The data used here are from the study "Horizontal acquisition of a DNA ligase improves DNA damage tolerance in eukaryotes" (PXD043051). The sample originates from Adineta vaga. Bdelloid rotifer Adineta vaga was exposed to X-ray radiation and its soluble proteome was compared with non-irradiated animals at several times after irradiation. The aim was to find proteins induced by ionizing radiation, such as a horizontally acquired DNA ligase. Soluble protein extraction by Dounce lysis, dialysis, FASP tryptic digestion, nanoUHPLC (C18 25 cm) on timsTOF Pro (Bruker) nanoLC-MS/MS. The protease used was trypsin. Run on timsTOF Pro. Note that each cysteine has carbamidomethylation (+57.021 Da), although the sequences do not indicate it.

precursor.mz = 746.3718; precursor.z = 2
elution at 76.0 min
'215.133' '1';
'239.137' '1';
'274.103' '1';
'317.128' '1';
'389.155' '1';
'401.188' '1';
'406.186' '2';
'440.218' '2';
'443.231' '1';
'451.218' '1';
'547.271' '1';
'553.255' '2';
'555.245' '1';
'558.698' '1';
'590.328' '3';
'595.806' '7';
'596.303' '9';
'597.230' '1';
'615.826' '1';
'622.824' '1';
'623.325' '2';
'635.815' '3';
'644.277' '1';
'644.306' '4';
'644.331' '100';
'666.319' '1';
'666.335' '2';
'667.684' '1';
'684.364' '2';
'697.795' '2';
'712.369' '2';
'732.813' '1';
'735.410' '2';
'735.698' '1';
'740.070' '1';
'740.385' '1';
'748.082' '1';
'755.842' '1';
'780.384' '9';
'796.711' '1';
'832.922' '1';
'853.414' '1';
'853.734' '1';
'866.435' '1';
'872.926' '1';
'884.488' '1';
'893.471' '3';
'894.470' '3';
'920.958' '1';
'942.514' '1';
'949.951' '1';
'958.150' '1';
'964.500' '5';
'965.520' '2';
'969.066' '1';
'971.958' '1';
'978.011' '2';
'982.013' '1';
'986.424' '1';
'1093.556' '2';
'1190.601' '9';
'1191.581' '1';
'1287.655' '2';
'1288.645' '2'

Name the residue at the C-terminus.
R = arginine.

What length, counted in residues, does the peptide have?
Residue count: 13.

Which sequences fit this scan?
{"GFPPEAINLFCAR": 0.99}

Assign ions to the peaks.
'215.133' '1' unassigned;
'239.137' '1' unassigned;
'274.103' '1' unassigned;
'317.128' '1' unassigned;
'389.155' '1' y3-NH3;
'401.188' '1' unassigned;
'406.186' '2' y3;
'440.218' '2' unassigned;
'443.231' '1' unassigned;
'451.218' '1' unassigned;
'547.271' '1' y9++;
'553.255' '2' y4;
'555.245' '1' unassigned;
'558.698' '1' unassigned;
'590.328' '3' unassigned;
'595.806' '7' y10++;
'596.303' '9' y10++ 13C;
'597.230' '1' unassigned;
'615.826' '1' unassigned;
'622.824' '1' unassigned;
'623.325' '2' unassigned;
'635.815' '3' y11-NH3++;
'644.277' '1' unassigned;
'644.306' '4' unassigned;
'644.331' '100' y11++;
'666.319' '1' unassigned;
'666.335' '2' y5;
'667.684' '1' unassigned;
'684.364' '2' unassigned;
'697.795' '2' unassigned;
'712.369' '2' b7;
'732.813' '1' unassigned;
'735.410' '2' unassigned;
'735.698' '1' unassigned;
'740.070' '1' unassigned;
'740.385' '1' unassigned;
'748.082' '1' unassigned;
'755.842' '1' unassigned;
'780.384' '9' y6;
'796.711' '1' unassigned;
'832.922' '1' unassigned;
'853.414' '1' unassigned;
'853.734' '1' unassigned;
'866.435' '1' unassigned;
'872.926' '1' unassigned;
'884.488' '1' unassigned;
'893.471' '3' y7;
'894.470' '3' unassigned;
'920.958' '1' unassigned;
'942.514' '1' unassigned;
'949.951' '1' unassigned;
'958.150' '1' unassigned;
'964.500' '5' y8;
'965.520' '2' unassigned;
'969.066' '1' unassigned;
'971.958' '1' unassigned;
'978.011' '2' unassigned;
'982.013' '1' unassigned;
'986.424' '1' unassigned;
'1093.556' '2' y9;
'1190.601' '9' y10;
'1191.581' '1' unassigned;
'1287.655' '2' y11;
'1288.645' '2' unassigned

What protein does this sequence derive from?
glutamine--tRNA ligase (XAT740_LOCUS16948, A0A814M9M8, Adineta ricciae), residues 534 to 546; it is shared, with other genes numbering 13.

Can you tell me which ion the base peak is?
m/z 644.331 represents y11++, namely the last 11 residues (PPEAINLFCAR), charge 2+.

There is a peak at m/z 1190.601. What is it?
Peak at m/z 1190.601, assigned y10: the last 10 residues (PEAINLFCAR), charge 1+.

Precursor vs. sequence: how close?
The error is -3.3 ppm relative to the theoretical m/z of 746.3743.